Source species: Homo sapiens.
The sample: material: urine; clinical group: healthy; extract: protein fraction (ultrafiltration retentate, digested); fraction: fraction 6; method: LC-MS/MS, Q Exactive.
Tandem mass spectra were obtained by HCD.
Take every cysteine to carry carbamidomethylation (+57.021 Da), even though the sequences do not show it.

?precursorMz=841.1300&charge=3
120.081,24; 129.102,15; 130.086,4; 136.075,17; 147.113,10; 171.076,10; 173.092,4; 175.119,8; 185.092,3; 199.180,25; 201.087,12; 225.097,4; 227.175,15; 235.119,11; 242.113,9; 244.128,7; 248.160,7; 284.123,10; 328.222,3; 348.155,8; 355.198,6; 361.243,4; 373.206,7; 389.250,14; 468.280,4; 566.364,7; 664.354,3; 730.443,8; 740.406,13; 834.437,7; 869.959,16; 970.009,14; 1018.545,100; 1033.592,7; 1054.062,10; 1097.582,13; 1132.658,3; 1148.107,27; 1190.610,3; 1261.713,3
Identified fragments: 175.119 (y1 +R), 389.250 (y3 +LT), 730.443 (y6 +LLD), 740.406 (y12++), 834.437 (y14++ +TS), 869.959 (y15++ +A), 970.009 (y17++ +SL), 1018.545 (y18++ +P), 1054.062 (y19++ +A), 1097.582 (y20++ +S), 1148.107 (y21++ +T), 227.175 (b2 +LL), 328.222 (b3 +T), 244.128 (y4-NH3++), 468.280 (b5-H2O), 199.180 (a2), 173.092 (int AT), 185.092 (int PS), 373.206 (int LTSA), 120.081 (F immonium), 136.075 (Y immonium)
Top candidate: LLTSAPSLATSPAFRYDLLDLTR
Match probability: 99%
PTMs: none
Chemical formula: C114H185N29O35
Calculated monoisotopic mass: 2520.3588 Da
Share of listed intensity explained: 71%
Backbone bonds with an ion: 11 of 22
Protein: Alpha-N-acetylglucosaminidase (NAGLU, P54802)
Location: 543-565
Neutral mass: 2520.368 Da
Order not shown by the fragments: S7-L8, T10-S11, P12-D17, L18-D20, L21-T22